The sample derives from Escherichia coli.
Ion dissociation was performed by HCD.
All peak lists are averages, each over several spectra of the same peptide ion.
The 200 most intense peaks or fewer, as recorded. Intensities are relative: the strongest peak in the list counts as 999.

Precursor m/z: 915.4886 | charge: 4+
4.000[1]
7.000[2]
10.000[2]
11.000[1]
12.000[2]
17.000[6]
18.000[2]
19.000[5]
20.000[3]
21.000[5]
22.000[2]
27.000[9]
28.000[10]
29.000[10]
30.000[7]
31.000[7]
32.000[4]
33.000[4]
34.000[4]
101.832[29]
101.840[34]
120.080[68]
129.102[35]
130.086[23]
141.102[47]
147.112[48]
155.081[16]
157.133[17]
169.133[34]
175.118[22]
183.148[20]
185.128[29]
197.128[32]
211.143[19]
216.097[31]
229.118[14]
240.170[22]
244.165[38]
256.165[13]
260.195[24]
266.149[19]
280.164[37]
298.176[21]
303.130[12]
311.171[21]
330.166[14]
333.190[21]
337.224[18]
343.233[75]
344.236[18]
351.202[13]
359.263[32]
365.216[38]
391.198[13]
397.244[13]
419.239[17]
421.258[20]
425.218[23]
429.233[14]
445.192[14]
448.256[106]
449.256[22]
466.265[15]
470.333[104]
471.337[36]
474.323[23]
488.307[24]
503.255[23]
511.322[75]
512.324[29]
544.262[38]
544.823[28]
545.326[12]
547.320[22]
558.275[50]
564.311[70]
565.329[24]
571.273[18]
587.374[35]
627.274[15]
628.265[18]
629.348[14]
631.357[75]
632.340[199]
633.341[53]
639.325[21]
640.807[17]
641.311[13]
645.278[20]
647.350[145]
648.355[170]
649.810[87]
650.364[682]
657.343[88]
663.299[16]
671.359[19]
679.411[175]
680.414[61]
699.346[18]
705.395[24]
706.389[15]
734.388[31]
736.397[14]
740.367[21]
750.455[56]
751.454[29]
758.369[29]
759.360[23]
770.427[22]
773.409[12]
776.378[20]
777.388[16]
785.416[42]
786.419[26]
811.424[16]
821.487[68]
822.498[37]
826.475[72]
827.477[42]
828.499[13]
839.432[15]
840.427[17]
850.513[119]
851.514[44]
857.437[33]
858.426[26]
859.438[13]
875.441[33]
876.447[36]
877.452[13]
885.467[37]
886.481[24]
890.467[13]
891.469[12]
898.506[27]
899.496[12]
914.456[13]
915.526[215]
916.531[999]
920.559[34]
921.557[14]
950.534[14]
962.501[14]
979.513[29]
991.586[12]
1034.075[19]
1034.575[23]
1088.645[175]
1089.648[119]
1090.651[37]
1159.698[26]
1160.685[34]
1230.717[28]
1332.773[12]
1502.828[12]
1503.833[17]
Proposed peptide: TNSSSSVLVGPLFGSSAPAPVTVGN(deam)TAAPAVAAPAPAPVK (confidence 90%)
Modifications: deamidation on N25
Chemical formula: C163H264N42O53
Monoisotopic mass: 3657.9254 Da
Intensity explained: 28%
Cleavages seen: 18 of 39
Taxon: Escherichia coli
Fragment matches:
147.112 → y1
343.233 → y3
511.322 → y5
256.165 → y5(2+)
679.411 → y7
750.455 → y8
821.487 → y9
920.559 → y10
991.586 → y11
1088.645 → y12
544.823 → y12(2+)
1159.698 → y13
1230.717 → y14
1503.833 → y17
950.534 → y21(2+)
216.097 → b2
303.130 → b3
663.299 → b7
776.378 → b8
875.441 → b9
129.102 → y1-H2O
130.086 → y1-NH3
397.244 → y4-NH3
565.329 → y6-NH3
645.278 → b7-H2O
758.369 → b8-H2O
759.360 → b8-NH3
857.437 → b9-H2O
858.426 → b9-NH3
266.149 → internal PAP
280.164 → internal PVT-H2O
298.176 → internal PVT
311.171 → internal AAPA
365.216 → internal PAPV
466.265 → internal PAPVT
120.080 → Imm-F
344.236 → y3 isotope
512.324 → y5 isotope
545.326 → y12(2+) isotope
680.414 → y7 isotope
751.454 → y8 isotope
777.388 → b8 isotope
822.498 → y9 isotope
859.438 → b9-NH3 isotope
876.447 → b9 isotope
877.452 → b9 2nd isotope
921.557 → y10 isotope
1089.648 → y12 isotope
1090.651 → y12 2nd isotope
1160.685 → y13 isotope